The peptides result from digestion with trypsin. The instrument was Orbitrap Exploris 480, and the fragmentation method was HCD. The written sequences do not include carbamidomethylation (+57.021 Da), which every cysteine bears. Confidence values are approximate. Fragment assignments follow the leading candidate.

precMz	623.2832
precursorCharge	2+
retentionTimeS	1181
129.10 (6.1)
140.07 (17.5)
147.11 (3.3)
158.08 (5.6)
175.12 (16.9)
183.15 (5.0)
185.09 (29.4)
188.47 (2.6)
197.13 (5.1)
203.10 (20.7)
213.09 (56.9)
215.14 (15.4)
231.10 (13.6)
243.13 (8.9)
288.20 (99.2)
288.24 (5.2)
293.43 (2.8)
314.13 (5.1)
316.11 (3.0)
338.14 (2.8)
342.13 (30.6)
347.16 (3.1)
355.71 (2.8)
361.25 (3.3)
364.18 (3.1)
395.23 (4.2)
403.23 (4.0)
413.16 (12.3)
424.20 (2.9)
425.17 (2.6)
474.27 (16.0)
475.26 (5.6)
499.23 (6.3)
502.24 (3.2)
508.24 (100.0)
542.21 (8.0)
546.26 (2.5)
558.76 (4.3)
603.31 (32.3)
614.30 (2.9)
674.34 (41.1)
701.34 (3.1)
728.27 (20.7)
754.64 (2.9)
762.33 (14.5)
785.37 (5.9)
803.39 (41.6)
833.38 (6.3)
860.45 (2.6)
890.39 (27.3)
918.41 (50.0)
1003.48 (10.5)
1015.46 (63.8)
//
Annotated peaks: 175.12: y1+ +R | 288.20: y2+ +I | 403.23: y3+ +D | 474.27: y4+ +A | 603.31: y5+ +E | 674.34: y6+ +A | 803.39: y7+ +E | 918.41: y8+ +D | 1015.46: y9+ +P | 508.24: y9++ | 558.76: y10++ +T | 231.10: b2+ +ET | 785.37: y7-H2O+ | 499.23: y9-H2O++ | 213.09: b2-H2O+ | 425.17: b4-H2O+ | 203.10: a2+ | 314.13: internal TPD | 316.11: internal DEA | 342.13: internal PDE | 413.16: internal PDEA | 542.21: internal PDEAE
ID: ETPDEAEADIR [high, 99%]
PTMs: none | Molecular formula: C50H80N14O23 | Calculated mass: 1244.5521 Da | Error: -0.2 ppm | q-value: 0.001 | Precursor neutral mass: 1244.552 Da | Residues whose order the peaks leave open: none